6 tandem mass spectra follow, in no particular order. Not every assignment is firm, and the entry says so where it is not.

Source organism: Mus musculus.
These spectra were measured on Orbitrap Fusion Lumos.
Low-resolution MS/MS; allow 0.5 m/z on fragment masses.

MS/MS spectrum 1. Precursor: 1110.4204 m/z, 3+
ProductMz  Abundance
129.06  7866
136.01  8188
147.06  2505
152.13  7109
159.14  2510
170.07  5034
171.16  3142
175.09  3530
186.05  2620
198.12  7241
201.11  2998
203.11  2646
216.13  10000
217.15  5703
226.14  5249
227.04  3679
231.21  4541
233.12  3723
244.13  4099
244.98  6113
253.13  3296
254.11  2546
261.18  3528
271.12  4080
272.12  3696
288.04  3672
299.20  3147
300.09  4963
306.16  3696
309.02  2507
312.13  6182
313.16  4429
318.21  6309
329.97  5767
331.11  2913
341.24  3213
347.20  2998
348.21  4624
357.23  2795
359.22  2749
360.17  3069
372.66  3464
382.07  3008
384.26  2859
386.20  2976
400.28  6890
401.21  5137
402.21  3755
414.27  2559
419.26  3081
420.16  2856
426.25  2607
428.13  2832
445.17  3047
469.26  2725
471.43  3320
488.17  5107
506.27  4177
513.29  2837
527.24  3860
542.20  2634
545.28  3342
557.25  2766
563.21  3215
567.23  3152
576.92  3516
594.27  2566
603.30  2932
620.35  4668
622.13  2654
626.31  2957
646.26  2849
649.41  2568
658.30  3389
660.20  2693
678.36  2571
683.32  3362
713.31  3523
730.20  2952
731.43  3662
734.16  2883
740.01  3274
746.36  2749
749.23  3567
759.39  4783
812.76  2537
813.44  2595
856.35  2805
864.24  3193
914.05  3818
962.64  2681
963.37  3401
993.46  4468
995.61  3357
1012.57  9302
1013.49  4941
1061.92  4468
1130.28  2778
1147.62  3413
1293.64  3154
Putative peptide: GGTMTDLDEQDDES[Phospho]METTGKDEDENSTGNK
P(correct): 0.35
Other possibilities: GGTMTDLDEQDDESMETT[Phospho]GKDEDENSTGNK (0.35); GGTMTDLDEQDDESMET[Phospho]TGKDEDENSTGNK (0.30)
The site of the modification is ambiguous.
Fragment assignments, assuming the first:
mz,ion
216.13,b_3
318.21,y_3
620.35,y_6
993.46,y_9
506.27,y_5
749.23,y_7
261.18,y_2
563.21,b_6
864.24,y_8
1293.64,y_12
419.26,y_4
347.20,b_4
603.30,y_6-NH3
812.76,y_15++
147.06,y_1

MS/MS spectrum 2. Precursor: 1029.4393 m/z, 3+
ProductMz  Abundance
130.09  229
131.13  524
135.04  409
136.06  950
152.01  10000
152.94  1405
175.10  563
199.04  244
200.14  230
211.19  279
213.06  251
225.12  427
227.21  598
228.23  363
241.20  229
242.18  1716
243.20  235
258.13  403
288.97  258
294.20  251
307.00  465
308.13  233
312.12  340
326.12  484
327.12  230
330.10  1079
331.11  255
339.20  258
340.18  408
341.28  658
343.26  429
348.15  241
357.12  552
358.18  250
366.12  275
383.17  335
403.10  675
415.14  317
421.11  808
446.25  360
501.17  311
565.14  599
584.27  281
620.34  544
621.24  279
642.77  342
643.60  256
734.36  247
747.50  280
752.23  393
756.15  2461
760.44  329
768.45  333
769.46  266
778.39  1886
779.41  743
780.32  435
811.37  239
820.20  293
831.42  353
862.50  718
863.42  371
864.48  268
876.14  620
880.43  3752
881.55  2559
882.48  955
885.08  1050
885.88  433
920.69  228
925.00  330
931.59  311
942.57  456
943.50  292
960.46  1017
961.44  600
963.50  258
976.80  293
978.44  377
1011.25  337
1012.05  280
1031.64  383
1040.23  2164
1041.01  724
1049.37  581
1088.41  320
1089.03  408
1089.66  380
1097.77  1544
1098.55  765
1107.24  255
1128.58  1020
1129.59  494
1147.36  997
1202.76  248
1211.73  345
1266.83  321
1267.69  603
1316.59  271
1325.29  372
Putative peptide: none found

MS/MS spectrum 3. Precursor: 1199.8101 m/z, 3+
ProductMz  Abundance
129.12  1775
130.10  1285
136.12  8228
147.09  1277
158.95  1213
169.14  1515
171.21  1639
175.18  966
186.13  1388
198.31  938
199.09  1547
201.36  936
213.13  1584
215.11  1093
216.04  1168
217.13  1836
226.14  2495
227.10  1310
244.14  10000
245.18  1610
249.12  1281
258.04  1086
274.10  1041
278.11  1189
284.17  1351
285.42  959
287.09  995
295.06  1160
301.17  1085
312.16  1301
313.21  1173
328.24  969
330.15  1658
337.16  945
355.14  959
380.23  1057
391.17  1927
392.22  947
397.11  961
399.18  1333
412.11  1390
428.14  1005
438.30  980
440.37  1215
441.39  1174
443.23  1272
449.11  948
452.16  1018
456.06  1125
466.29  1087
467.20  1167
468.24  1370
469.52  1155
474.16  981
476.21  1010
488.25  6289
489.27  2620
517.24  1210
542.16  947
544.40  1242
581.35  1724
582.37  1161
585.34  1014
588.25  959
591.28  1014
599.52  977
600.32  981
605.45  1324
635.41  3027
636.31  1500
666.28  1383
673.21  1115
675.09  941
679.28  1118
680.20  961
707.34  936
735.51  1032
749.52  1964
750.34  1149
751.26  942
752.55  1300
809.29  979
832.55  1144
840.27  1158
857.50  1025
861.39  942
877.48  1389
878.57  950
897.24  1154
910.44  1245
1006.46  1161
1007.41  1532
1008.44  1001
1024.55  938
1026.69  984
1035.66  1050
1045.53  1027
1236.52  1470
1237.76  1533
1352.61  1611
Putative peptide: no reliable match

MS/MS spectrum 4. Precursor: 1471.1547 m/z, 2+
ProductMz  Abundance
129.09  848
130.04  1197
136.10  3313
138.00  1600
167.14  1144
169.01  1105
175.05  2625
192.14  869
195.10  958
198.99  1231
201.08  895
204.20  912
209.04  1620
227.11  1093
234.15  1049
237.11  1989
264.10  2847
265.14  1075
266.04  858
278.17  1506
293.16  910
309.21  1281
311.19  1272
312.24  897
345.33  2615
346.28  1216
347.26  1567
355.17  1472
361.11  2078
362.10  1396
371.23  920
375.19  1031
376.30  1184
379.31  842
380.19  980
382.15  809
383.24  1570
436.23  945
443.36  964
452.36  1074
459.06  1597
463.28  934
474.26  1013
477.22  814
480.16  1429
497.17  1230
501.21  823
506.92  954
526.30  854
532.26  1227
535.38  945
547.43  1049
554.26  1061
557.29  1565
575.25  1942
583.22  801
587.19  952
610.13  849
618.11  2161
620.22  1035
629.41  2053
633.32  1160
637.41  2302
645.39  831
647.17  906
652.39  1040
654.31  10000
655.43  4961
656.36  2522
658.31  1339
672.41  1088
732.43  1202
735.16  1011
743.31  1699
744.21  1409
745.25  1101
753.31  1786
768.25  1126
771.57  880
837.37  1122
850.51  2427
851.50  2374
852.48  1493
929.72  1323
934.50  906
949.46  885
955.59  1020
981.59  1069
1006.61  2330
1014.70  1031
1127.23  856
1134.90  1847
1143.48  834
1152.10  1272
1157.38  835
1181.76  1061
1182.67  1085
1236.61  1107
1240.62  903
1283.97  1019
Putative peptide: unknown

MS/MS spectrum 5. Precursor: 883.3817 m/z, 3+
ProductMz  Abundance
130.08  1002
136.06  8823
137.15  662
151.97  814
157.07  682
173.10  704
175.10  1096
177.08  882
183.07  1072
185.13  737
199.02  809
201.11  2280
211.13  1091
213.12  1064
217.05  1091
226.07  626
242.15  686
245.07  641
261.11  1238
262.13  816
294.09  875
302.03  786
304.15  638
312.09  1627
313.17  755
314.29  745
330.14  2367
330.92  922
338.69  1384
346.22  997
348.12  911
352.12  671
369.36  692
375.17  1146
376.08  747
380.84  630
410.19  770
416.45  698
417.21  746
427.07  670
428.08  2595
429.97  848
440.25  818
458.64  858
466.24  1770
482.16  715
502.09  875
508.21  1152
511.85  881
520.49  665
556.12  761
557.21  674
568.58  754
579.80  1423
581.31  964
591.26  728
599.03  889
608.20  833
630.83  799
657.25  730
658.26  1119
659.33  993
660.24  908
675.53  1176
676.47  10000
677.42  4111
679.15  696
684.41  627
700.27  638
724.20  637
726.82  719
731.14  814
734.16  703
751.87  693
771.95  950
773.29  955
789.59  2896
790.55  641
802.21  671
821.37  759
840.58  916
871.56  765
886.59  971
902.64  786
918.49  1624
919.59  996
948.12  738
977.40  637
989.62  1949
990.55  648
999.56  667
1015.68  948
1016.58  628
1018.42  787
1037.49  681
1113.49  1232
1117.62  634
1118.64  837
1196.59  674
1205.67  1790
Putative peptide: LSYAS[Phospho]AES[Phospho]LETMSEAELPLGFSR
P(correct): 0.40
Other possibilities: LS[Phospho]YASAES[Phospho]LETMSEAELPLGFSR (0.35); LS[Phospho]YAS[Phospho]AESLETMSEAELPLGFSR (0.15)
The site of the modification is ambiguous.
Fragment assignments, assuming the first:
mz,ion
676.47,y_6
136.06,imm Y
677.42,y_6 iso1
789.59,y_7
201.11,b_2
989.62,y_9
1205.67,y_11
466.24,y_4
918.49,y_8
1113.49,b_10-H3PO4
175.10,y_1
346.22,b_3-H2O
919.59,y_8 iso1
840.58,y_15++
1118.64,y_10
608.20,b_11-H3PO4++
417.21,b_4-H2O
173.10,a_2
802.21,b_7
990.55,y_9 iso1
790.55,y_7 iso1

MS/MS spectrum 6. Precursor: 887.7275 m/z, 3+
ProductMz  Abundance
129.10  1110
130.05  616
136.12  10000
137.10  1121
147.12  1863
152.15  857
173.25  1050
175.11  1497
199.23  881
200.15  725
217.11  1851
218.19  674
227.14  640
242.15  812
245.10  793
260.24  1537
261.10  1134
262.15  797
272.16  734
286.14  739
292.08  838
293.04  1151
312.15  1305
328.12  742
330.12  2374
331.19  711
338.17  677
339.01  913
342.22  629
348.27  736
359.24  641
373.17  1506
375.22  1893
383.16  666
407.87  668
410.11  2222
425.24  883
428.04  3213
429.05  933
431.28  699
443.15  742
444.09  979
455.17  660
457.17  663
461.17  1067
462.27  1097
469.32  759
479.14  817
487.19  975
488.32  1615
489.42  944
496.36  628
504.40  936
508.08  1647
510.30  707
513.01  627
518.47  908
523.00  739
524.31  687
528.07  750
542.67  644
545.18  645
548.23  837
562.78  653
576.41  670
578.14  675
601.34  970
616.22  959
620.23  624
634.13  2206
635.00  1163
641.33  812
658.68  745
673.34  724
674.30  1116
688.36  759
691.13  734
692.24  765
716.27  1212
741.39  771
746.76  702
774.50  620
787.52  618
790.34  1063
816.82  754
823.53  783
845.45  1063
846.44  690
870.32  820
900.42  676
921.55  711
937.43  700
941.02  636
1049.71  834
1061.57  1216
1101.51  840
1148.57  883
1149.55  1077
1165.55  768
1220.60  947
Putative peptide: not identified